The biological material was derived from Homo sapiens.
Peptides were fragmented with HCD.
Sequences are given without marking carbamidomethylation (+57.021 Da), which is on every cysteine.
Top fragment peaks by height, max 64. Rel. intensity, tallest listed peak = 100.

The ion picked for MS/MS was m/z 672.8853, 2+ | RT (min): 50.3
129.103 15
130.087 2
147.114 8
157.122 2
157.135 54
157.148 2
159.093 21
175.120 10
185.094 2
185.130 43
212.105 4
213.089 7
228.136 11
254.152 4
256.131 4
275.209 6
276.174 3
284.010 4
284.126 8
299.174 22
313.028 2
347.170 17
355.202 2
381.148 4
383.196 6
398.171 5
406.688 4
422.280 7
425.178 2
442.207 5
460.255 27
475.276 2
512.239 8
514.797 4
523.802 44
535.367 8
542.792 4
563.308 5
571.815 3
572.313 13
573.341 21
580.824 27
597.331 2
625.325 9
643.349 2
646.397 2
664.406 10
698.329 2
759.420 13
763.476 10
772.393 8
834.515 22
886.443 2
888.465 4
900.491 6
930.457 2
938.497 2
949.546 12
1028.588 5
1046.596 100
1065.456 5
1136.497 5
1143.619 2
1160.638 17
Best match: ALNPDAVELFKK
How sure: 99%
Other candidates: none
Modified residues: none
Elemental formula: C62H101N15O18
Precursor error: +8.3 ppm
Explained intensity: 72%
Source protein: Ubiquitin-associated domain-containing protein 1 (UBAC1, Q9BSL1)
Organism: Homo sapiens
Assignments: y_9+ = 1046.596 | a_2+ = 157.135 | y_9++ = 523.802 | b_2+ = 185.130 | y_10++ = 580.824 | b_3+ = 299.174 | y_7+ = 834.515 | y_10+ = 1160.638 | y_1-H2O+ = 129.103 | y_10-NH3++ = 572.313 | y_8+ = 949.546 | internal LN = 228.136 | y_5+ = 664.406 | y_6+ = 763.476 | internal PDAVEL = 625.325 | y_4+ = 535.367 | internal PDA = 284.126 | internal PDAVE = 512.239 | y_1+ = 147.114 | internal PD = 213.089 | y_3+ = 422.280 | y_2+ = 275.209 | internal PDAV = 383.196 | y_9-H2O+ = 1028.588 | internal NPDA = 398.171 | internal NP = 212.105 | y_9-H2O++ = 514.797 | internal FK = 276.174 | y_10-H2O++ = 571.815 | y_1-NH3+ = 130.087 | y_5-H2O+ = 646.397 | y_10-NH3+ = 1143.619 | y_8++ = 475.276 | internal PD-CO = 185.094